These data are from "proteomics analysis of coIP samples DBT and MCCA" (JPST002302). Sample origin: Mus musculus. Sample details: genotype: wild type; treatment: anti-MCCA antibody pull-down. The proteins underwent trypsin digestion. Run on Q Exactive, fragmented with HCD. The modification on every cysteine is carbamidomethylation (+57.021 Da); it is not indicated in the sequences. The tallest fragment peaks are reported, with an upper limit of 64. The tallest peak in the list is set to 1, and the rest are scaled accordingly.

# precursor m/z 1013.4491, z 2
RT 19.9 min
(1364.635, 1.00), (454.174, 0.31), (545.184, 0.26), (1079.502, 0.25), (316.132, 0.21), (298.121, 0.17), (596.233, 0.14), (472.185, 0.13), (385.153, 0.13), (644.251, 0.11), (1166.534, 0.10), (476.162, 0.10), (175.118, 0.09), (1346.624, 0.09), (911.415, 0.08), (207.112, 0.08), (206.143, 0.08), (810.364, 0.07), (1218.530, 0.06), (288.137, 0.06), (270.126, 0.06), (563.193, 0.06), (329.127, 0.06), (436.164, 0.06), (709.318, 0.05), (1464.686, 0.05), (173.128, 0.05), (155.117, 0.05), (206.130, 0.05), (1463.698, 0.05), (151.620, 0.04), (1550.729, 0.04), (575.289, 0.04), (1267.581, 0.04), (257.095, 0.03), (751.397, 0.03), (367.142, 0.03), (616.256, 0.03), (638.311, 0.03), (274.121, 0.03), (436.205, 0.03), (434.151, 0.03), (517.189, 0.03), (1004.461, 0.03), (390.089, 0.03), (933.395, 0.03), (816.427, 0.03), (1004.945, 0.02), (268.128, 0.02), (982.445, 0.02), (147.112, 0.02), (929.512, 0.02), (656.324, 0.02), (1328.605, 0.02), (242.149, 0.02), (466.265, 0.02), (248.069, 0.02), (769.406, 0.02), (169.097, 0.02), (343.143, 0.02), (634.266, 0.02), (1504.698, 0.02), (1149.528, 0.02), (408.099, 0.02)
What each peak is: 147.11 [y1] | 169.10 [int PA] | 248.07 [int CS] | 274.12 [int IC] | 288.14 [a2] | 298.12 [b2-H2O] | 316.13 [b2] | 390.09 [int CCS-H2O] | 408.10 [int CCS] | 436.21 [y4] | 476.16 [b3] | 545.18 [b4-H2O] | 563.19 [b4] | 596.23 [y5] | 644.25 [b5-H2O] | 709.32 [y6] | 810.36 [y7] | 911.42 [y8] | 982.45 [y9] | 1004.95 [precursor-NH3++] | 1079.50 [y10] | 1166.53 [y11] | 1267.58 [y12] | 1346.62 [y13-H2O] | 1364.64 [y13] | 1463.70 [y14] | 1550.73 [y15]
Peptide: [Acetyl]-LCCSVPTSPATTICSSDK - 90%
Modified residues: acetylation on the N-terminus
Backbone bonds with an ion: 14 of 17
Observed mass: 2024.884 Da
Order taken from the database: L1-C2, S15-D17